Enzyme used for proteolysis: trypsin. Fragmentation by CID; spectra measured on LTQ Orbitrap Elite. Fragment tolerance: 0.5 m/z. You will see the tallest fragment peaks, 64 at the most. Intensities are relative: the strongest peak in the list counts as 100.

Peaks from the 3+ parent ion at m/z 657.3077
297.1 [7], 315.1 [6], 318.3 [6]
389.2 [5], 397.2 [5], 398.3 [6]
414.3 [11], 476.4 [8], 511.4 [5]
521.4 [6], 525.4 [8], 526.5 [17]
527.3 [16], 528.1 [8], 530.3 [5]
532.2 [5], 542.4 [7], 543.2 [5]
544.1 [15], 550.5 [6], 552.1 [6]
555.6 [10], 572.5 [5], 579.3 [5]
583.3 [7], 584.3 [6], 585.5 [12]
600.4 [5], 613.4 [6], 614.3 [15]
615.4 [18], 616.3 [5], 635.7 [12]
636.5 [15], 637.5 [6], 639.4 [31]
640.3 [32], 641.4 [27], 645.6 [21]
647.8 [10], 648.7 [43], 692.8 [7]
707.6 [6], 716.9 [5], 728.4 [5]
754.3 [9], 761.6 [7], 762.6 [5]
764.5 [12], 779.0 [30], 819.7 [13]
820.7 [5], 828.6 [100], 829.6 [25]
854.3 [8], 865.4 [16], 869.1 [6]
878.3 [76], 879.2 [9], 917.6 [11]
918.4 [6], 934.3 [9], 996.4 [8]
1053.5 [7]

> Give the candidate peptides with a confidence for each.
* NTVVTAAHC[Carbamidomethyl]VYDTYNNK - 99%

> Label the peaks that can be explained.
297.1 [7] b3-18, 315.1 [6] b3, 318.3 [6] ?
389.2 [5] ?, 397.2 [5] b4-17, 398.3 [6] ?
414.3 [11] b4, 476.4 [8] ?, 511.4 [5] ?
521.4 [6] ?, 525.4 [8] ?, 526.5 [17] ?
527.3 [16] b10^2+, 528.1 [8] ?, 530.3 [5] ?
532.2 [5] ?, 542.4 [7] ?, 543.2 [5] ?
544.1 [15] ?, 550.5 [6] ?, 552.1 [6] ?
555.6 [10] ?, 572.5 [5] ?, 579.3 [5] ?
583.3 [7] ?, 584.3 [6] ?, 585.5 [12] ?
600.4 [5] ?, 613.4 [6] ?, 614.3 [15] ?
615.4 [18] ?, 616.3 [5] ?, 635.7 [12] ?
636.5 [15] ?, 637.5 [6] ?, 639.4 [31] y5
640.3 [32] b7-17, 641.4 [27] ?, 645.6 [21] ?
647.8 [10] ?, 648.7 [43] ?, 692.8 [7] y11^2+
707.6 [6] ?, 716.9 [5] b13^2+, 728.4 [5] y12^2+
754.3 [9] y6, 761.6 [7] ?, 762.6 [5] ?
764.5 [12] ?, 779.0 [30] y13^2+, 819.7 [13] ?
820.7 [5] ?, 828.6 [100] y14^2+, 829.6 [25] ?
854.3 [8] ?, 865.4 [16] ?, 869.1 [6] ?
878.3 [76] y15^2+, 879.2 [9] ?, 917.6 [11] y7
918.4 [6] y7 isotope, 934.3 [9] ?, 996.4 [8] ?
1053.5 [7] b10

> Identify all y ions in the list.
y5, y6, y7, y11, y12, y13, y14 and y15.

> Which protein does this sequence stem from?
Serine protease (HNR31_002892, A0A7V9Z8Q4), residues 158 to 174.

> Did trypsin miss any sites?
Zero.

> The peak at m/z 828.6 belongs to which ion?
Assignment for m/z 828.6: y14^2+, i.e. the last 14 residues (VTAAHCVYDTYNNK), charge 2+.